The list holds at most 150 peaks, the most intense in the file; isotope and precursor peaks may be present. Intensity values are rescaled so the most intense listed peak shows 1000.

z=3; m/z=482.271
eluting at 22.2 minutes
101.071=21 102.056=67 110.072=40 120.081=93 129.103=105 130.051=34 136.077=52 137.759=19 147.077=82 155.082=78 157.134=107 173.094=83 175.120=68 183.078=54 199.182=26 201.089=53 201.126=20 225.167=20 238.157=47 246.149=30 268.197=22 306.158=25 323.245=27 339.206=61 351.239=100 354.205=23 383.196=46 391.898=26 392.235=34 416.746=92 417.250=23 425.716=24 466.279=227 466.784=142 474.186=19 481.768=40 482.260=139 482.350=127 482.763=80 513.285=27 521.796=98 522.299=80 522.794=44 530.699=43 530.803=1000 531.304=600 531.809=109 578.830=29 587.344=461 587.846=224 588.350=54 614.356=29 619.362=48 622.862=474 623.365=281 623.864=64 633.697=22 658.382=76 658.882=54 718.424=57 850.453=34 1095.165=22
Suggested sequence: EAAIEVIREKMR
Estimated probability: 99%
Modified residues: none
Explained intensity: 72%
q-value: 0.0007
Protein match: Fructose-bisphosphate aldolase, class II (SAMN02745219_02846, A0A1M6KCB1)
Residues: 265-276
Neutral mass: 1443.791 Da
Ion assignments: 102.056: a1; 173.094: a2; 175.120: y1; 183.078: b2-H2O; 201.089: b2; 306.158: y2; 391.898: y9+++; 392.235: y9+++ iso1; 416.746: y6++; 417.250: y6++ iso1; 466.279: y7++; 466.784: y7++ iso1; 521.796: y8-H2O++; 522.299: y8-H2O++ iso1; 530.803: y8++; 531.304: y8++ iso1; 531.809: y8++ iso2; 578.830: y9-NH3++; 587.344: y9++; 587.846: y9++ iso1; 588.350: y9++ iso2; 614.356: y10-NH3++; 622.862: y10++; 623.365: y10++ iso1; 623.864: y10++ iso2; 658.382: y11++; 658.882: y11++ iso1

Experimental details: Sample: Desulfofundulus sp. TPOSR. Experimental condition: strain: TPOSR (DSM 110707); genome: GCF_011393055.1; material: cells; treatment: methanol (20 mM) as electron donor; time: mid-exponential phase. Cleavage enzyme: trypsin. The measurements used Orbitrap Exploris 480 as the mass spectrometer and HCD for fragmentation.